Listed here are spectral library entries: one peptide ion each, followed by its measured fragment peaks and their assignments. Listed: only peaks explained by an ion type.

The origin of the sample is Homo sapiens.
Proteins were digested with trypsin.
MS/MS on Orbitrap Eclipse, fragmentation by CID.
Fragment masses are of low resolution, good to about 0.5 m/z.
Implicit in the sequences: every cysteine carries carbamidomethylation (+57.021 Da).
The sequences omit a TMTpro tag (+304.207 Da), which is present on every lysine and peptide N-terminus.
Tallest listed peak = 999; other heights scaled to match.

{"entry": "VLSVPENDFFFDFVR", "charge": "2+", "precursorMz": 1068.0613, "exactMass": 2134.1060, "mass": [376.27,404.28,421.28,517.37,586.41,604.41,675.45,685.47,703.48,704.44,929.57,977.45,978.59,1158.57,1206.60,1432.61,1433.62,1531.69,1618.74,1619.75,1714.80,1731.81,1732.81], "RelativeIntensity": [64,206,77,167,133,191,65,210,302,44,52,295,123,130,112,999,374,117,279,104,103,287,173], "label": ["a1","b1","y3","b2","b3-H2O","b3","a4","b4-H2O","b4","b4 13C","b6","y7","y7 13C","b8","y9","y11","y11 13C","y12","y13","y13 13C","b12 or y14-NH3","y14","y14 13C"]}
Chance of being right: 0.99

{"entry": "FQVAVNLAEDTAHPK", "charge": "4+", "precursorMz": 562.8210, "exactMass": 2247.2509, "mass": [451.28,538.98,551.46,580.40,581.37,586.98,750.34,835.10], "RelativeIntensity": [999,314,198,711,159,443,239,121], "label": ["y1","b7++","y7++","b2","b2 13C","y8++","b4","y13++"]}
Chance of being right: 0.90

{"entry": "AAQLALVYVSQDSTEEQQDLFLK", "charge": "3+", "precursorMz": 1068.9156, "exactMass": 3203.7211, "mass": [451.34,486.41,564.45,617.48,711.51,759.46,824.61,872.55,939.64,971.64,972.61,1133.83,1134.69,1135.80,1195.70,1233.82,1234.82,1247.81,1321.38,1324.80,1325.85,1377.95], "RelativeIntensity": [610,146,456,165,612,200,175,223,242,999,470,210,412,163,155,767,405,194,626,278,207,294], "label": ["y1","b7++","y2","b9++","y3","b5","y4","b6","y5","b7","b7 13C","b18++","b8","b8 13C","y7","b9","b9 13C","b20++","b21++","y8","y8 13C","b22++"]}
Chance of being right: 0.99

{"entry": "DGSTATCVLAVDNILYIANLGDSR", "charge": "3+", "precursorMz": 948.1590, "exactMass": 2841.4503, "mass": [434.24,547.31,605.44,640.96,661.38,662.39,690.55,732.39,733.42,845.46,846.52,861.68,918.17,991.46,999.76,1008.55,1009.51,1056.33,1091.81,1096.50,1121.62,1122.65,1205.42,1209.57,1233.91,1280.64,1379.77], "RelativeIntensity": [60,60,62,146,323,80,166,298,95,179,60,999,406,61,520,270,98,401,272,52,196,87,486,66,94,57,83], "label": ["y4","y5","b9++","b10++","y6","y6 13C","b11++","y7","y7 13C","y8","y8 13C","b14++","b15++","y9-NH3","b16++","y9","y9 13C","b17++","b18++","b8","y10","y10 13C","b20++","b9","b21++","b10","b11"]}
Chance of being right: 0.99

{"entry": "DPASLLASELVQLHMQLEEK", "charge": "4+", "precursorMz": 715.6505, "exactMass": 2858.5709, "mass": [411.83,451.37,580.37,581.43,609.98,651.50,666.54,675.30,691.44,701.05,780.05,788.48,821.61,836.57,890.21,944.65,955.70,1019.71,1076.23], "RelativeIntensity": [158,859,594,150,492,766,464,255,188,535,782,150,662,423,377,280,189,999,358], "label": ["y4++","y1","y2","y2 13C","y7++","b10++","y8++","b4","y3-H2O or y15+++","b11++","y10++","b5","b13++","y11++","b14++","y13++ or a7","b15++","b16++","b17++"]}
Chance of being right: 0.99